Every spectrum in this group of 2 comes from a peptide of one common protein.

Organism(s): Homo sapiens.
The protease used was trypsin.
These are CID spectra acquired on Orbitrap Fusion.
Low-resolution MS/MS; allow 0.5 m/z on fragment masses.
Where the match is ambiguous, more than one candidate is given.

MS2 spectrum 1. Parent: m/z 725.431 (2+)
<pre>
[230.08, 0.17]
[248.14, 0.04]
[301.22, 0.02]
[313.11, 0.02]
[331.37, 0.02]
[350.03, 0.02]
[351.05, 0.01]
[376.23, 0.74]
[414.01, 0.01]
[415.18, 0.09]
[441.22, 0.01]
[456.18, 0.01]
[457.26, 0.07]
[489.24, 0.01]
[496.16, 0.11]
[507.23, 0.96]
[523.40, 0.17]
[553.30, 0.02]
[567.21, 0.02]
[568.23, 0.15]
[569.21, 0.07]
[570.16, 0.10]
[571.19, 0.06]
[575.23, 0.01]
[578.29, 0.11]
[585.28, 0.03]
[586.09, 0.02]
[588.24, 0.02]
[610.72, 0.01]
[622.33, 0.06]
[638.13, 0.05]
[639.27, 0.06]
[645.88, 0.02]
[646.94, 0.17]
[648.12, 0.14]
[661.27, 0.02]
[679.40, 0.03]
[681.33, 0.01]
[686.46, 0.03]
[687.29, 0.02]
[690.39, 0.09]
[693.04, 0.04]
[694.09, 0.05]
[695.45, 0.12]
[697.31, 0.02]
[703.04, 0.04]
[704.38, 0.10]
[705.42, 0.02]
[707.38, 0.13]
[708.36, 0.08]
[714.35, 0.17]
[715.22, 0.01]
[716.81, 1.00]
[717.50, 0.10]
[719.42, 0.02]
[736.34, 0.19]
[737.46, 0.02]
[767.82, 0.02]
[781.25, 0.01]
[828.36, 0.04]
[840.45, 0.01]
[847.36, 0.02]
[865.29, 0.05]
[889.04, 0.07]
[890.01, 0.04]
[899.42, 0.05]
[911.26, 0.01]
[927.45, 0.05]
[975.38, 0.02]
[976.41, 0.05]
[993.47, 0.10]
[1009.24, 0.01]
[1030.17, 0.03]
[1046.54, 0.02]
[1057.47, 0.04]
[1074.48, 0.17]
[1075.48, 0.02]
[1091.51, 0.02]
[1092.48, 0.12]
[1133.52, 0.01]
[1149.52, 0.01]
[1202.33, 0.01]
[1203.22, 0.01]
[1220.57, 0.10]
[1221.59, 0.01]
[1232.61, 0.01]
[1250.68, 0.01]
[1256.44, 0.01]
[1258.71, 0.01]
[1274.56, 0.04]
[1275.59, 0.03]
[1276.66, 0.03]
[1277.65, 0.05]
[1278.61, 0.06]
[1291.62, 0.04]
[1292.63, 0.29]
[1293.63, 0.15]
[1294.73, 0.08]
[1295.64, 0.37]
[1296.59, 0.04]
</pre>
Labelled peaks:
mz,ion
376.23,y1 +K(+229.16)
523.40,y2 +F
622.33,y3 +V
736.34,y4 +N
993.47,y6 +QE
457.26,b2 +(+229.16)-AR
585.28,b3 +Q
714.35,b4 +E
828.36,b5 +N
927.45,b6 +V
1074.48,b7 +F
847.36,y5-18
975.38,y6-18
976.41,y6-17
568.23,b3-17
1057.47,b7-17
899.42,a6
1046.54,a7
569.21,b3-17+i
715.22,b4+i
737.46,y4+i
1075.48,b7+i
Best match: (+229.16)-ARQENVFK(+229.16) (99%)

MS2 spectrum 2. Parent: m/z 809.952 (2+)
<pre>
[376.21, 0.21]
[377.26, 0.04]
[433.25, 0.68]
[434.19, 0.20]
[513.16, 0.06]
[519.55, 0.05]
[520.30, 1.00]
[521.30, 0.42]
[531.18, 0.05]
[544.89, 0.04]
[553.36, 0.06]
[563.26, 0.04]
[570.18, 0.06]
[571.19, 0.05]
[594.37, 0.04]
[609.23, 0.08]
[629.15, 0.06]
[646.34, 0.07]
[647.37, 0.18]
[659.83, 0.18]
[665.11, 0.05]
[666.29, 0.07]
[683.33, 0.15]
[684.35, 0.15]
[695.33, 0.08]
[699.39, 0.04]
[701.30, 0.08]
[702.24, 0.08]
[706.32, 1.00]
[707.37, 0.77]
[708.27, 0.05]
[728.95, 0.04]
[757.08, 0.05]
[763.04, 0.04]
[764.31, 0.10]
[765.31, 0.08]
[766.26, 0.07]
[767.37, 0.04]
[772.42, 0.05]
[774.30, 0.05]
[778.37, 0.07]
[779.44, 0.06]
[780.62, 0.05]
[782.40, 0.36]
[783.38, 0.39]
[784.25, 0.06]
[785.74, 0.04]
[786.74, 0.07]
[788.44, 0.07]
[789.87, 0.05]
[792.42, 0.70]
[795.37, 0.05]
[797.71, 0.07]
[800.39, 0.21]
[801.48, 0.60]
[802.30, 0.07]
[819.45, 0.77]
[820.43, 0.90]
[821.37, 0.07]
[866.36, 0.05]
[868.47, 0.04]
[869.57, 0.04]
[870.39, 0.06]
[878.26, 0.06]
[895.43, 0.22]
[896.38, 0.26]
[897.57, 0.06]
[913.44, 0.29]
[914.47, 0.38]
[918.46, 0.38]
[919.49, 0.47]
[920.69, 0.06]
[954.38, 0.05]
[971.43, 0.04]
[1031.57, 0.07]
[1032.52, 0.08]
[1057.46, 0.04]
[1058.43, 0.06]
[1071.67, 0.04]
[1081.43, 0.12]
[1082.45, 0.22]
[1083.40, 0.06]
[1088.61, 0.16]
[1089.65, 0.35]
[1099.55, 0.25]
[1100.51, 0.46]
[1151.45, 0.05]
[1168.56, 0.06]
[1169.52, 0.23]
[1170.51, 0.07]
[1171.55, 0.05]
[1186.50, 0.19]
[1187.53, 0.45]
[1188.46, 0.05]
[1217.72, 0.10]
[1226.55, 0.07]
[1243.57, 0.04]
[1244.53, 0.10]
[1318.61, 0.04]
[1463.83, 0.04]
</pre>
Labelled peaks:
mz,ion
376.21,y1 +K(+229.16)
433.25,y2 +G
520.30,y3 +S
706.32,y4 +W
819.45,y5 +L
918.46,y6 +V
1031.57,y7 +L
1088.61,y8 +G
544.89,y8(2+)
659.83,y10(2+) +TQ
531.18,b5
701.30,b7 +GL
800.39,b8 +V
913.44,b9 +L
1099.55,b10 +W
1186.50,b11 +S
1243.57,b12 +G
513.16,b5-18
570.18,b6-18
683.33,b7-18
684.35,b7-17
782.40,b8-18
783.38,b8-17
895.43,b9-18
896.38,b9-17
1081.43,b10-18
1082.45,b10-17
1168.56,b11-18
1169.52,b11-17
1226.55,b12-17
772.42,a8
377.26,y1+i
434.19,y2+i
521.30,y3+i
784.25,b8-17+i
897.57,b9-17+i
1083.40,b10-17+i
1170.51,b11-17+i
Best match: TEATQGLVLWSGK(+229.16) (99%)

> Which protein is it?
Agrin (AGRN, O00468).